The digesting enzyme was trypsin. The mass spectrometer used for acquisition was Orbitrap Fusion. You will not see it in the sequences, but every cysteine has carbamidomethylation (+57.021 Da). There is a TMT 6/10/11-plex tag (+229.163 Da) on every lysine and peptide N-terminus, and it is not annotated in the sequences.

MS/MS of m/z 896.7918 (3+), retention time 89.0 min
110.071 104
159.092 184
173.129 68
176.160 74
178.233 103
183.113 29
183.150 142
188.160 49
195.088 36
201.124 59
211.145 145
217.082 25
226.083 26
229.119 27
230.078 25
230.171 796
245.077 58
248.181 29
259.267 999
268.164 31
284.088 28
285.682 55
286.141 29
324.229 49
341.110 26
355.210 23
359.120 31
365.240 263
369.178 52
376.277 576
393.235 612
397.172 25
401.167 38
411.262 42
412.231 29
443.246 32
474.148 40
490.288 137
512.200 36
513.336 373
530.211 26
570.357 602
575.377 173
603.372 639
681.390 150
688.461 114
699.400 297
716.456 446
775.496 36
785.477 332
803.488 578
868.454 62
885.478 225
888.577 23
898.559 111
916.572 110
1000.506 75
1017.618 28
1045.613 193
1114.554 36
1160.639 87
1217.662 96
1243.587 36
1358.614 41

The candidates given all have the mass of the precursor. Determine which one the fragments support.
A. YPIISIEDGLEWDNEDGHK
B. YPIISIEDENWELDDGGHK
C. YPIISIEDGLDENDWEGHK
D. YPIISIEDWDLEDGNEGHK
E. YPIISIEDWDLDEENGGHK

Candidate C: YPIISIEDGLDENDWEGHK. Matched b and y ions per candidate: 14 for A, 12 for B, 20 for C, 14 for D and 13 for E.

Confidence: high
Annotated peaks: 110.071 imm H, 159.092 imm W, 173.129 IS-CO internal, 183.113 IS-H2O internal, 183.150 PI-CO internal, 195.088 GH internal, 201.124 IS internal, 211.145 PI internal, 217.082 ED-CO internal, 229.119 LD internal, 230.078 ND internal, 230.171 cleaved tag, 245.077 ED internal, 285.682 y3++, 286.141 DGL internal, 324.229 PII internal, 341.110 DEN-H2O internal, 359.120 DEN internal, 365.240 a1, 376.277 y1, 393.235 b1, 401.167 DGLD internal, 411.262 PIIS internal, 443.246 y5++, 474.148 DEND internal, 490.288 b2, 513.336 y2, 570.357 y3, 575.377 a3, 603.372 b3, 681.390 y4-H2O, 688.461 a4, 699.400 y4, 716.456 b4, 775.496 a5, 785.477 b5-H2O, 803.488 b5, 868.454 y5-NH3, 885.478 y5, 888.577 a6, 898.559 b6-H2O, 916.572 b6, 1000.506 y6, 1017.618 a7, 1045.613 b7, 1114.554 y7, 1160.639 b8, 1217.662 b9, 1243.587 y8, 1358.614 y9